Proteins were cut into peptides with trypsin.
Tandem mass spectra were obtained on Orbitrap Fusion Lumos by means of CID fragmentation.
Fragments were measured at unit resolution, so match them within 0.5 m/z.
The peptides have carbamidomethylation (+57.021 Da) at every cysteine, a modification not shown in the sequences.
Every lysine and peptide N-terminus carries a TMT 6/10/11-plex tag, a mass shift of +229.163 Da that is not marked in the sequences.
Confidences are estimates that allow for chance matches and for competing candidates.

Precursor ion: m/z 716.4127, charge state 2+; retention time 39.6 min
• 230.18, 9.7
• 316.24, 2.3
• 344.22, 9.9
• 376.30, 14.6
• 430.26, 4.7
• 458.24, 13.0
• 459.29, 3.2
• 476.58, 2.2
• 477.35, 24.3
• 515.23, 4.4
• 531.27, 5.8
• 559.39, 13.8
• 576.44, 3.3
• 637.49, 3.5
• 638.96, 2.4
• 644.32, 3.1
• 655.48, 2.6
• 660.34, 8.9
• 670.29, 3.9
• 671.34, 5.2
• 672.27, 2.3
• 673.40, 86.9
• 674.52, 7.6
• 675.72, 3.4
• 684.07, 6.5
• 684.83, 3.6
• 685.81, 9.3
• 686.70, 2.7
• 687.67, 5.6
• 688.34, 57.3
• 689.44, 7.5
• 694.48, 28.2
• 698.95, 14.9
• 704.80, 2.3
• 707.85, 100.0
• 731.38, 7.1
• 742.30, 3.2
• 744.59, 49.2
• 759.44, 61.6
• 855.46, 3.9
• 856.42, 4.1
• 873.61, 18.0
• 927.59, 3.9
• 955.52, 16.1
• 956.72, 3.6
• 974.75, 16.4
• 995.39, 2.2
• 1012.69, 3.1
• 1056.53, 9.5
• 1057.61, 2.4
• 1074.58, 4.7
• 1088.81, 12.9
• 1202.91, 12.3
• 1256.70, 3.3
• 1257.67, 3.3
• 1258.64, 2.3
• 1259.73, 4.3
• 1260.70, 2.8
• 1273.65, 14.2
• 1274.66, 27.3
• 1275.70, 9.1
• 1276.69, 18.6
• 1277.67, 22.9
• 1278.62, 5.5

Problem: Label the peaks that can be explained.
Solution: 376.30 y1, 477.35 y2, 576.44 y3, 673.40 y4, 744.59 y5, 873.61 y6, 974.75 y7, 1088.81 y8, 344.22 b1, 458.24 b2, 688.34 b4, 759.44 b5, 856.42 b6, 955.52 b7, 1056.53 b8, 655.48 y4-H2O, 855.46 y6-H2O, 670.29 b4-H2O, 671.34 b4-NH3, 742.30 b5-NH3, 316.24 a1, 430.26 a2, 531.27 a3, 660.34 a4, 731.38 a5, 927.59 a7, 559.39 b3 or y3-NH3, 707.85 prec-H2O^2, 672.27 b4-NH3 isotope, 674.52 y4 isotope, 689.44 b4 isotope, 1057.61 b8 isotope

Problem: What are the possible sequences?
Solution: NNTEAPVTK
How sure: 0.99